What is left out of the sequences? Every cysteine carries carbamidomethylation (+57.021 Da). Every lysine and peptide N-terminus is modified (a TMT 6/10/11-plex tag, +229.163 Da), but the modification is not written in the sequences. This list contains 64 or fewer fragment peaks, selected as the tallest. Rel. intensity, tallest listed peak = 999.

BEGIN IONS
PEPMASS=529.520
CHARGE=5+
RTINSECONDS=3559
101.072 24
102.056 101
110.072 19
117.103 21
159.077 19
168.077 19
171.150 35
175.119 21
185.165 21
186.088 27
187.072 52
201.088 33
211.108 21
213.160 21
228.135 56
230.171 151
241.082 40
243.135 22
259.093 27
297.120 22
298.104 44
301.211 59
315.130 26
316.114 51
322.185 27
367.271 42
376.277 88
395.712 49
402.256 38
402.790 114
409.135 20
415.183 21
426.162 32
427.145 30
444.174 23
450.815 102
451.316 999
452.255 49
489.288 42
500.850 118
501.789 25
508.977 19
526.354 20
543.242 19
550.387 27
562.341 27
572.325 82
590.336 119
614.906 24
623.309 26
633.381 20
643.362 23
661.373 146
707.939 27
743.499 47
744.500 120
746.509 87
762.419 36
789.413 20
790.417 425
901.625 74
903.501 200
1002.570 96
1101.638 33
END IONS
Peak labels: 376.277 -> y1, 367.271 -> y2 2+, 402.790 -> y3 2+, 901.625 -> y4, 451.316 -> y4 2+, 500.850 -> y5 2+, 550.387 -> y6 2+, 614.906 -> y7 2+, 707.939 -> y9 2+, 301.211 -> b1, 402.256 -> b2, 489.288 -> b3, 590.336 -> b4, 661.373 -> b5, 790.417 -> b6, 903.501 -> b7, 1002.570 -> b8, 1101.638 -> b9, 572.325 -> b4-H2O, 643.362 -> b5-H2O, 562.341 -> a4, 633.381 -> a5, 762.419 -> a6, 159.077 -> internal GE-CO, 185.165 -> internal LV-CO, 186.088 -> internal QG, 187.072 -> internal GE, 201.088 -> internal AE, 213.160 -> internal LV, 228.135 -> internal VQ, 241.082 -> internal EE-H2O, 243.135 -> internal EL, 259.093 -> internal EE, 297.120 -> internal QGE-H2O, 298.104 -> internal GEE-H2O, 315.130 -> internal QGE, 316.114 -> internal GEE, 415.183 -> internal GEEV, 444.174 -> internal QGEE, 526.354 -> internal PAK, 101.072 -> imm(Q), 102.056 -> imm(E), 230.171 -> cleaved tag
Suggested sequence: ATSTAELVVQGEEVVPAKK, probability 0.99
Mods: only the fixed ones | Molecular formula: C109[13C]12H206N25[15N]3O36 | Cleavages seen: 17 of 18 | Neutral mass: 2642.564 Da | Order not shown by the fragments: G11-E12

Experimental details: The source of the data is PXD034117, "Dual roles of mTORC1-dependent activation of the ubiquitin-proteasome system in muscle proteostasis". Sample origin: Mus musculus. Conditions of this sample: material: skeletal muscle. Enzyme: trypsin. The instrument in this experiment was Q Exactive HF.